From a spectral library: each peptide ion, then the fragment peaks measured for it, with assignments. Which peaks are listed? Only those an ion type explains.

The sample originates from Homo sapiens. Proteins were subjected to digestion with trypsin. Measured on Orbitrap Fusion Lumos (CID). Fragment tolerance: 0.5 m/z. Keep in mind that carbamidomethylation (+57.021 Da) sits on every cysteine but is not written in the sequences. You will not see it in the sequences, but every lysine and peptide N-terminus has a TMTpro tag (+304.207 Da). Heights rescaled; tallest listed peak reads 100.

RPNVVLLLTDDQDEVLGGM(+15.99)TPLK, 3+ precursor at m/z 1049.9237
661.4	98	y3
662.4	22	y3 isotope
713.6	29	b10^2
762.4	40	y4
771.1	33	b11^2
892.4	34	b13^2 or y5-17
957.1	46	b14^2
966.5	32	y6
1006.5	80	b15^2
1023.4	94	y7
1024.4	50	y7 isotope
1091.8	76	b17^2
1136.5	30	y8
1194.1	100	b19^2
1209.7	15	b8
1235.4	72	y9
1236.4	15	y9 isotope
1347.6	19	y10-17
1349.4	42	b22^2
Assignment confidence: 99%